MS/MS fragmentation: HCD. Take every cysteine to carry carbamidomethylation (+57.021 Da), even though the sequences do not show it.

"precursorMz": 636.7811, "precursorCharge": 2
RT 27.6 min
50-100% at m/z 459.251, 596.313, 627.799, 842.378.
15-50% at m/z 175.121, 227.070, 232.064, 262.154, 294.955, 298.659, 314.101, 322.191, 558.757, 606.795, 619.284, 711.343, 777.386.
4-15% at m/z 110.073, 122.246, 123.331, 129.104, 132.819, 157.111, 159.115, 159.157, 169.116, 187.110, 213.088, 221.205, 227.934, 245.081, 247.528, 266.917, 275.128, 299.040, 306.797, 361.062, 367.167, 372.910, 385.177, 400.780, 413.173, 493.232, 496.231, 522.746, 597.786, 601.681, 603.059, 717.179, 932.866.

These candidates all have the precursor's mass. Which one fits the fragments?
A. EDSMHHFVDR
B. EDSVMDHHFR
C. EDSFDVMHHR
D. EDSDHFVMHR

Answer: B
How many b and y ions match? 2 for A, 7 for B, 2 for C and 2 for D.

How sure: 99%
Matched peaks: 110.073 [imm. H], 157.111 [y1-H2O], 175.121 [y1], 227.070 [b2-H2O], 245.081 [b2], 314.101 [b3-H2O], 322.191 [y2], 413.173 [b4-H2O], 459.251 [y3], 596.313 [y4], 711.343 [y5], 842.378 [y6]